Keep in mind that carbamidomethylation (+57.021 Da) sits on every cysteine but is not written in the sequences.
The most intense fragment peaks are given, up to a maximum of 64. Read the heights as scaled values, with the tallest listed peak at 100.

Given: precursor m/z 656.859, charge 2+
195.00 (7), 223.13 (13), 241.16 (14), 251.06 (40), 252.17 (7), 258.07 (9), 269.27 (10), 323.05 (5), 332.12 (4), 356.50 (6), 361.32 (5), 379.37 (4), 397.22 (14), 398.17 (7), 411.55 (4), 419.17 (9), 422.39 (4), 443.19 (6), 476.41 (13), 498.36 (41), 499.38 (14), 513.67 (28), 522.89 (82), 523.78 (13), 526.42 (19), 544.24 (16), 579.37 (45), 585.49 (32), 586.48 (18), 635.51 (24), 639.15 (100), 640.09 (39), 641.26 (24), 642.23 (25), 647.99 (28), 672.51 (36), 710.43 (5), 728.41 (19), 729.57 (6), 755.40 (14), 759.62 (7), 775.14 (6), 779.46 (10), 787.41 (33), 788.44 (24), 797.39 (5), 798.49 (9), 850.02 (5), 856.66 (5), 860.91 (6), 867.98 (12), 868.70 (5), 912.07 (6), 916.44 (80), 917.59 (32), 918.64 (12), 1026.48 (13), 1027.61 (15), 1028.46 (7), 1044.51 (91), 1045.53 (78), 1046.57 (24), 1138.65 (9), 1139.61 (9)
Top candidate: [Acetyl]-LLQEDSSPLLR (likely)
Measured neutral mass: 1311.703 Da
Annotation: a_2 (241.16), b_2-H2O (251.06), b_2 (269.27), b_3-H2O (379.37), b_3 (397.22), y_4 (498.36), y_4 iso1 (499.38), y_9²⁺ (522.89), b_4 (526.42), y_10²⁺ (579.37), y_5 (585.49), precursor-H2O²⁺ (647.99), y_6 (672.51), b_6-H2O (710.43), b_6 (728.41), b_6 iso1 (729.57), y_7 (787.41), b_7-H2O (797.39), b_7-NH3 (798.49), y_8 (916.44), y_8 iso1 (917.59), y_9-H2O (1026.48), y_9-NH3 (1027.61), y_9-NH3 iso1 (1028.46), y_9 (1044.51), b_10 (1138.65)

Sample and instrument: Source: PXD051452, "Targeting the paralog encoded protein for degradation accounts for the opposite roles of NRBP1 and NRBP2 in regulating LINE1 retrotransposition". Biological source: Homo sapiens. Digestion of the proteins employed trypsin. MS2 resolution: low (0.5 m/z tolerance).